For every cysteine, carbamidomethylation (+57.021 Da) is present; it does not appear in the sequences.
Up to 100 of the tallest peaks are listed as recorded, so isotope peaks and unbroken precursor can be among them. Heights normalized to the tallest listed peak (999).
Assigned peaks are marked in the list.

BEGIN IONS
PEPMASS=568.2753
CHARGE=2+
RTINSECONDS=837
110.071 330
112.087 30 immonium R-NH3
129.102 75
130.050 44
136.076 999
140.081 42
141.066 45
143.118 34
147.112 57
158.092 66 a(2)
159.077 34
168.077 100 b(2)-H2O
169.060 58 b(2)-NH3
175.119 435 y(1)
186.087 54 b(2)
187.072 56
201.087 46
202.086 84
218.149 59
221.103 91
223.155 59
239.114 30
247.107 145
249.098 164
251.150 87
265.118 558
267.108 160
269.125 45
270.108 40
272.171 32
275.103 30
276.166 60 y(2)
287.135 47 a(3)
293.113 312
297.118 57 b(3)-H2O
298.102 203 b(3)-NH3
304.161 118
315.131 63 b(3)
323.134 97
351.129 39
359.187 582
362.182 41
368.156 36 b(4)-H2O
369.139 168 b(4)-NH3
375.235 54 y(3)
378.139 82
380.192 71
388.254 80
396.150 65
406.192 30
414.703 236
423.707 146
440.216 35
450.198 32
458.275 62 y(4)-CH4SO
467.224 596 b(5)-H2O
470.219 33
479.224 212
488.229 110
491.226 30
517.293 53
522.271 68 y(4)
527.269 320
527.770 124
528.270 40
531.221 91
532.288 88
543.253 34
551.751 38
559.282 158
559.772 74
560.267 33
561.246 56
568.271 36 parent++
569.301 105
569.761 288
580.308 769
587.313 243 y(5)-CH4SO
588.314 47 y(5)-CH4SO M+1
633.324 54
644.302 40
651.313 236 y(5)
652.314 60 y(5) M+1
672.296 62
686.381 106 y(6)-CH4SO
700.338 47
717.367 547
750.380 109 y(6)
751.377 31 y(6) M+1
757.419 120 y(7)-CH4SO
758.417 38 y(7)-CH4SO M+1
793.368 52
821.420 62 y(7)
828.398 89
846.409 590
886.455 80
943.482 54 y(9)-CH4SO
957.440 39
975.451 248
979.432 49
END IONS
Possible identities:
1. QGEAVEM[Oxidation]VTR	near certain
Modified residues: oxidation on M7
Theoretical neutral mass: 1134.5339 Da
Mass error: +1.9 ppm
Bonds covered: 8 of 9
Observed mass: 1134.536 Da

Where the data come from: Peptides were produced with trypsin as the protease. Recorded with HCD fragmentation (instrument: Q Exactive).